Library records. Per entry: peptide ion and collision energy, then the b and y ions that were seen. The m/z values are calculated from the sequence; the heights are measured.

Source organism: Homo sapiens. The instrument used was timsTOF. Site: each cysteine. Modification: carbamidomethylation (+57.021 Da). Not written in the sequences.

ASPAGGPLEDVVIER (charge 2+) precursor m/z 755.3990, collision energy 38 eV
1183.632: 100 <y(11)>
859.452: 50 <y(7)>
780.389: 43 <b(9)>
304.162: 42 <y(2)>
994.484: 42 <b(11)>
441.209: 42 <b(6)>
615.382: 39 <y(5)>
417.246: 38 <y(3)>
972.536: 29 <y(8)>
384.188: 28 <b(5)>
651.346: 28 <b(8)>
730.409: 28 <y(6)>
256.129: 28 <b(3)>
1254.669: 28 <y(12)>
1351.722: 28 <y(13)>
516.314: 25 <y(4)>
538.262: 23 <b(7)>
1126.610: 22 <y(10)>
327.166: 18 <b(4)>
1069.589: 12 <y(9)>
1206.636: 10 <b(13)>

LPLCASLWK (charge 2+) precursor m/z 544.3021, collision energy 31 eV
604.345: 100 <y(5)>
877.460: 100 <y(7)>
974.513: 81 <y(8)>
755.412: 80 <b(7)>
333.192: 78 <y(2)>
484.259: 75 <b(4)>
533.308: 62 <y(4)>
642.328: 55 <b(6)>
764.376: 30 <y(6)>

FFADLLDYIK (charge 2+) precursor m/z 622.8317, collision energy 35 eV
950.519: 100 <y(8)>
879.482: 75 <y(7)>
651.371: 46 <y(5)>
538.287: 44 <y(4)>
423.260: 41 <y(3)>
764.455: 32 <y(6)>
295.144: 22 <b(2)>
1097.588: 18 <y(9)>
366.181: 17 <b(3)>
1098.551: 15 <b(9)>
594.292: 13 <b(5)>
481.208: 9 <b(4)>
260.197: 7 <y(2)>
707.376: 7 <b(6)>
985.467: 6 <b(8)>
822.403: 6 <b(7)>

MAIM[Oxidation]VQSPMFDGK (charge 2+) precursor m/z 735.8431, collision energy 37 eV
909.413: 100 <y(8)>
690.331: 84 <b(6)>
781.355: 77 <y(7)>
1155.517: 71 <y(10)>
1008.482: 63 <y(9)>
777.363: 58 <b(7)>
466.230: 55 <y(4)>
316.169: 54 <b(3)>
463.204: 53 <b(4)>
1152.525: 45 <b(10)>
597.270: 44 <y(5)>
319.161: 42 <y(3)>
562.273: 37 <b(5)>
1339.638: 32 <y(12)>
694.323: 27 <y(6)>
1267.552: 24 <b(11)>

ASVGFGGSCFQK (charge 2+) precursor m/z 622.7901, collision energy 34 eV
783.345: 100 <y(7)>
726.324: 71 <y(6)>
275.171: 43 <y(2)>
930.414: 31 <y(8)>
258.145: 31 <b(3)>
582.270: 30 <y(4)>
669.302: 28 <y(5)>
462.235: 26 <b(5)>
315.166: 19 <b(4)>
1086.504: 17 <y(10)>
987.435: 14 <y(9)>

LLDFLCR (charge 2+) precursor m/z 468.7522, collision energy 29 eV
823.413: 100 <y(6)>
335.150: 89 <y(2)>
595.302: 68 <y(4)>
710.329: 38 <y(5)>
448.234: 16 <y(3)>

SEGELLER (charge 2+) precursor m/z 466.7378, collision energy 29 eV
716.394: 100 <y(6)>
274.103: 30 <b(3)>
659.372: 14 <y(5)>
304.162: 14 <y(2)>
417.246: 12 <y(3)>
530.330: 12 <y(4)>
845.436: 5 <y(7)>

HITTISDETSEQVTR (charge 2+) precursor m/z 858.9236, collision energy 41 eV
251.150: 100 <b(2)>
1151.517: 82 <y(10)>
503.294: 77 <y(4)>
566.330: 68 <b(5)>
897.431: 59 <b(8)>
352.198: 58 <b(3)>
1365.649: 56 <y(12)>
768.389: 47 <b(7)>
949.458: 47 <y(8)>
719.368: 46 <y(6)>
1264.602: 46 <y(11)>
1466.697: 41 <y(13)>
1214.554: 37 <b(11)>
1064.485: 36 <y(9)>
820.416: 32 <y(7)>
453.246: 25 <b(4)>

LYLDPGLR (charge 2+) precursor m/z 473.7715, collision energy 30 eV
442.277: 100 <y(4)>
557.304: 27 <y(5)>
670.388: 23 <y(6)>
345.224: 21 <y(3)>
277.155: 19 <b(2)>
833.452: 10 <y(7)>

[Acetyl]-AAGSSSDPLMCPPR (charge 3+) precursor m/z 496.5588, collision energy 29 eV
529.255: 100 <y(4)>
715.289: 100 <b(8)>
272.172: 95 <y(2)>
175.119: 78 <y(1)>
773.380: 60 <y(6)>
660.296: 53 <y(5)>
828.373: 39 <b(9)>

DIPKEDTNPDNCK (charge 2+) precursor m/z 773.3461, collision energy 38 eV
421.186: 100 <y(3)>
633.266: 82 <y(5)>
848.357: 66 <y(7)>
1092.426: 59 <y(9)>
963.384: 51 <y(8)>

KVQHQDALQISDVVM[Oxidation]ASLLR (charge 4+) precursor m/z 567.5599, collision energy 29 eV
559.356: 100 <y(5)>
621.347: 83 <b(5)>
731.886: 74 <b(13)++>
682.352: 67 <b(12)++>
805.460: 62 <y(7)>
524.780: 62 <b(9)++>
706.392: 58 <y(6)>
288.203: 56 <y(2)>
624.838: 55 <b(11)++>
368.690: 52 <b(6)++>
581.322: 44 <b(10)++>
493.288: 38 <b(4)>
460.751: 38 <b(8)++>
488.319: 38 <y(4)>
781.420: 37 <b(14)++>
353.699: 37 <y(6)++>
920.495: 30 <b(8)>
807.411: 15 <b(7)>
1048.553: 15 <b(9)>
1019.555: 11 <y(9)>